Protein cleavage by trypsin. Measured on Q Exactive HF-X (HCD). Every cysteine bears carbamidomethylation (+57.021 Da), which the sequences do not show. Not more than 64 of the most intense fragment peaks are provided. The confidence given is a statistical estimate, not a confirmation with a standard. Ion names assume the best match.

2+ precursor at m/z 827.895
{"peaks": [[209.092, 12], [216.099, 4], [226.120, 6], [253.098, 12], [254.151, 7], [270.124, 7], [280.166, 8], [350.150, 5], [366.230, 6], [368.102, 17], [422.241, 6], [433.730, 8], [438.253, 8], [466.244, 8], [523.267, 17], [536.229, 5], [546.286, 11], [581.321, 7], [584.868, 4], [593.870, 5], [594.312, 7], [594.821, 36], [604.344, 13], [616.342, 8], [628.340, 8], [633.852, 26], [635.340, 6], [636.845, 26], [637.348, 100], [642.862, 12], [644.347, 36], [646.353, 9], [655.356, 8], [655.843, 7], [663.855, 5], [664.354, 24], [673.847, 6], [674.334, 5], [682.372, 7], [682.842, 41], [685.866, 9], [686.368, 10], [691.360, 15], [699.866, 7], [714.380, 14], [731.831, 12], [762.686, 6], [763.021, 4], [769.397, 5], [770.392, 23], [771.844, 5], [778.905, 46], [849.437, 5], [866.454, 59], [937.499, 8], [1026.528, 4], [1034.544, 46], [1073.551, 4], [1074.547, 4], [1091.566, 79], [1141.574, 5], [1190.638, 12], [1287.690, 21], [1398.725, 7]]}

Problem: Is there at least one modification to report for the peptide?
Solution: Affirmative: phosphorylation on T2 and a SILAC label on K15.

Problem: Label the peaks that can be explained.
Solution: y3 +SQK(+4) = 366.230, y5 +SQ = 581.321, y6 +T = 682.372, y7 +S = 769.397, y8 +P = 866.454, y8++ = 433.730, y9 +A = 937.499, y10 +P = 1034.544, y11 +G = 1091.566, y11++ = 546.286, y12 +V = 1190.638, y13 +P = 1287.690, y13++ = 644.347, b2 +WT(ph) = 368.102, y6-H2O = 664.354, y8-NH3 = 849.437, y11-H2O = 1073.551, y11-NH3 = 1074.547, y13-H2O++ = 635.340, y14-H3PO4++ = 685.866, b2-H3PO4 = 270.124, b4-H3PO4 = 466.244, b5-H3PO4 = 523.267, b7-H3PO4 = 691.360, parent-H3PO4++ = 778.905, SQ internal = 216.099, GPA internal = 226.120, PVG internal = 254.151, PVGPA internal = 422.241, y14-H3PO4++ M+1 = 686.368

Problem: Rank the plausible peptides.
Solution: WT(ph)PVGPAPSTSQSQK(+4)
Estimated confidence: 99%
Competing matches: none close

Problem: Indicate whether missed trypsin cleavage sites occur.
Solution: Missed sites: 0.

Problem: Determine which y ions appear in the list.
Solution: y3, y5, y6, y7, y8, y9, y10, y11, y12 and y13.

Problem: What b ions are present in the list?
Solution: b2.

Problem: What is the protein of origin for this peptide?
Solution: AF4/FMR2 family member 4 (AFF4, Q9UHB7), residues 108 to 122.